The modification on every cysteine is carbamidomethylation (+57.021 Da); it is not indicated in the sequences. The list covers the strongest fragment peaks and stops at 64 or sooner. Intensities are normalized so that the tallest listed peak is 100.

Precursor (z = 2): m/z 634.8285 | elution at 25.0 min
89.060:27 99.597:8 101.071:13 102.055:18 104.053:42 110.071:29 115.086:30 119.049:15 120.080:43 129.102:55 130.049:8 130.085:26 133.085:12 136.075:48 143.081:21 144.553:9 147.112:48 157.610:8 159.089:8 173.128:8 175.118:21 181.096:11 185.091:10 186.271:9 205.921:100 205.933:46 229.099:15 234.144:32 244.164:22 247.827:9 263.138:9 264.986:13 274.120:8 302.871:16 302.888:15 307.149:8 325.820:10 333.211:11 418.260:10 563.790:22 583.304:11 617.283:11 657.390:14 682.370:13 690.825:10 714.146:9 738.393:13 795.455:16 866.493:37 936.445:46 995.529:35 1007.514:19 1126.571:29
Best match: AAMEALVVEVSK plus a sodium ion in place of a proton (+21.982 Da), site not determined, very likely, 90%
Protein match: ATP-dependent RNA helicase A (Dhx9, O70133)
Position in protein: 1106-1117
Observed mass: 1267.642 Da
Peaks accounted for: y1-H2O+ 129.102; y1+ 147.112; b9+ 936.445; Imm-M 104.053; y8+ 866.493; y9+ 995.529; y2+ 234.144; a2+ 115.086; y10+ 1126.571; y1-NH3+ 130.085; y10++ 563.790; b2+ 143.081; Imm-E 102.055; y7+ 795.455; y6+ 682.370; y5+ 583.304; y3+ 333.211; b3+ 274.120

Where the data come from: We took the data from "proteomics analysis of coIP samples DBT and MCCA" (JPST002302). The sample is from Mus musculus. Conditions of this sample: genotype: wild type; treatment: anti-DBT antibody pull-down. The protease used was trypsin. Fragmentation was carried out by HCD, with Q Exactive as the instrument.